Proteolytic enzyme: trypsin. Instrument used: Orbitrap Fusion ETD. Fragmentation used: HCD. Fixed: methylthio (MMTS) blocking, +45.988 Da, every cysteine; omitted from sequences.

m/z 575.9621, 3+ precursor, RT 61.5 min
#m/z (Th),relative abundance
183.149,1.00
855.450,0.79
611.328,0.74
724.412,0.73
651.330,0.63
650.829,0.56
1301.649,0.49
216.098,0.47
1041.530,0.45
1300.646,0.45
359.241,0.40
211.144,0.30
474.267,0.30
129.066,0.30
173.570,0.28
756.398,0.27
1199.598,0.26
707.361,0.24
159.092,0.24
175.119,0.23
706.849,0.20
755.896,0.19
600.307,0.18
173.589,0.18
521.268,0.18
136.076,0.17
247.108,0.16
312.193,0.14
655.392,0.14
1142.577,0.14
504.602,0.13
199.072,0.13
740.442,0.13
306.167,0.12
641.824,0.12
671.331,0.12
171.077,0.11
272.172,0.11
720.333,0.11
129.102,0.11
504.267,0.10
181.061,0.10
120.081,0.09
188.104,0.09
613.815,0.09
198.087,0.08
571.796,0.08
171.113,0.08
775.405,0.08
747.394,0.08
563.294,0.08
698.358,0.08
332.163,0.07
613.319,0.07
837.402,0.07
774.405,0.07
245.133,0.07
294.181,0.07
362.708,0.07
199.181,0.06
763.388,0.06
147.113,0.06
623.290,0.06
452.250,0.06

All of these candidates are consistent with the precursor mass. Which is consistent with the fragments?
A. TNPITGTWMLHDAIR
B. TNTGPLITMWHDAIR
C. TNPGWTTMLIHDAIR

A, peptide TNPITGTWMLHDAIR.

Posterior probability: 0.99
Fragment ions:
PI-CO internal	183.149
y7+	855.450
y5+	611.328
y6+	724.412
y11++ M+1	651.330
y11++	650.829
y11+ M+1	1301.649
b2+	216.098
y8+	1041.530
y11+	1300.646
y3+	359.241
PI internal	211.144
y4+	474.267
y13++ M+1	756.398
y10+	1199.598
immonium W	159.092
y1+	175.119
y13++	755.896
y10++	600.307
y8++	521.268
PIT internal	312.193
y9+	1142.577
y13+++ M+1	504.602
b2-NH3+	199.072
y5++	306.167
y11-H2O++	641.824
y13+++	504.267
a2+	188.104
b2-H2O+	198.087
y9++	571.796
y12-H2O++	698.358
ML internal	245.133
PIT-H2O internal	294.181
y6++	362.708